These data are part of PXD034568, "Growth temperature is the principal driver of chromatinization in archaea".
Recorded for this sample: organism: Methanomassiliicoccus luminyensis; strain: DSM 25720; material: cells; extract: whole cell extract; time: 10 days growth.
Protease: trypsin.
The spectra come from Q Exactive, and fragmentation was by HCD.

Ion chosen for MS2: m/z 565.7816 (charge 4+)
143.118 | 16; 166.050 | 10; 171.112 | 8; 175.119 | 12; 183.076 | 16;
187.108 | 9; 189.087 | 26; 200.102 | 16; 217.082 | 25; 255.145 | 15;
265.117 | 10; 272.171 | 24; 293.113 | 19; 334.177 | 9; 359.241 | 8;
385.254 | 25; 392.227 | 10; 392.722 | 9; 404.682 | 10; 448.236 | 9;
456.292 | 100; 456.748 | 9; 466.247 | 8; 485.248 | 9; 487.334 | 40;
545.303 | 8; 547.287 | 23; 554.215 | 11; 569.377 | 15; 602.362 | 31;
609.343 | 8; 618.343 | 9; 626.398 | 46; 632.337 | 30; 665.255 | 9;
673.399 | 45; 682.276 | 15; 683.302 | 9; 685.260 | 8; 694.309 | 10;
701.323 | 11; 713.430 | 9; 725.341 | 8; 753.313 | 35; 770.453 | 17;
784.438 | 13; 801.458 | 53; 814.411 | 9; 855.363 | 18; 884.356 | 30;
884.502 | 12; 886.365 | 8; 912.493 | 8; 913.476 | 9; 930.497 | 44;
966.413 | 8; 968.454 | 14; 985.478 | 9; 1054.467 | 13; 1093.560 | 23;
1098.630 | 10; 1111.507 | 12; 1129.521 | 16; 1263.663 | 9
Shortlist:
1) AQSEHDAMIALYEQADALRK (90%)
Modified residues: none | Calculated monoisotopic mass: 2259.0954 Da | Share of listed intensity explained: 32% | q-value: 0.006 | Peptide ends: one end was not made by the enzyme
Fragment ions:
y7	801.458
y6	673.399
y8	930.497
y4	487.334
y5	602.362
y9²⁺	547.287
y9	1093.560
b2-NH3	183.076
b2	200.102
b10	1054.467
y7-NH3	784.438
y7-H2O²⁺	392.227
y8-NH3	913.476
y7-NH3²⁺	392.722
y8-H2O²⁺	456.748
y8-H2O	912.493